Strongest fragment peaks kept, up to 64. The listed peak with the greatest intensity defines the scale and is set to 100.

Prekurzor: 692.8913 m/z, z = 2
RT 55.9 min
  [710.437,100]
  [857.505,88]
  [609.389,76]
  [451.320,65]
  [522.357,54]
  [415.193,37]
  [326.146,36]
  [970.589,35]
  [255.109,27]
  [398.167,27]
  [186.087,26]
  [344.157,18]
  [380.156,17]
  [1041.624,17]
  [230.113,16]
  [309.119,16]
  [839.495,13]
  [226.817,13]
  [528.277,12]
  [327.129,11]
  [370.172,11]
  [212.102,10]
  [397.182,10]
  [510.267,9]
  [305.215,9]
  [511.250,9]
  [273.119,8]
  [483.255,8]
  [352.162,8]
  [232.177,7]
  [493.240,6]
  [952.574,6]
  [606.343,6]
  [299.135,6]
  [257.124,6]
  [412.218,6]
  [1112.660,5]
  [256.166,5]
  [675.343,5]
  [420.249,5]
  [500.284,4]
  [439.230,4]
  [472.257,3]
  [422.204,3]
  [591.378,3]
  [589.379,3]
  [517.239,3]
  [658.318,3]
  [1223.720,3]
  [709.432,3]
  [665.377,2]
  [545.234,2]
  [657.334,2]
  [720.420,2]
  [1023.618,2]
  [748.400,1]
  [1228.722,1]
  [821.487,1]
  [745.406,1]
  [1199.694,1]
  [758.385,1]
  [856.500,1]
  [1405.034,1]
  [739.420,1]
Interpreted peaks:
| m/z | ion |
|---|---|
| 186.087 | b2 |
| 212.102 | int. ASA-H2O |
| 230.113 | int. ASA |
| 255.109 | b3-H2O |
| 256.166 | int. AAL |
| 273.119 | b3 |
| 305.215 | cleaved tag |
| 326.146 | b4-H2O |
| 327.129 | b4-NH3 |
| 344.157 | b4 |
| 397.182 | b5-H2O |
| 398.167 | b5-NH3 |
| 415.193 | b5 |
| 420.249 | y5-H2O++ |
| 451.320 | y1 |
| 500.284 | a6 |
| 510.267 | b6-H2O |
| 511.250 | b6-NH3 |
| 522.357 | y2 |
| 528.277 | b6 |
| 591.378 | y3-H2O |
| 609.389 | y3 |
| 657.334 | b7-H2O |
| 658.318 | b7-NH3 |
| 675.343 | b7 |
| 710.437 | y4 |
| 758.385 | b8-H2O |
| 839.495 | y5-H2O |
| 857.505 | y5 |
| 952.574 | y6-H2O |
| 970.589 | y6 |
| 1023.618 | y7-H2O |
| 1041.624 | y7 |
| 1112.660 | y8 |
| 1199.694 | y9 |
Candidate: NASAALFTSAK(tmtpro) [99%]
Modified residues: a TMTpro tag on K11; Calculated monoisotopic mass: 1383.7683 Da; Error: -0.2 ppm; Explained intensity: 84%; Backbone bonds with an ion: 9 of 10; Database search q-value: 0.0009; Source protein: Succinate dehydrogenase subunit B (sdhB, Q6MRP9); Observed mass: 1383.768 Da; Residues the ladder does not order: N1-A2

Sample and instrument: The peptides come from proteins digested with trypsin. Which instrument? Orbitrap Fusion Lumos.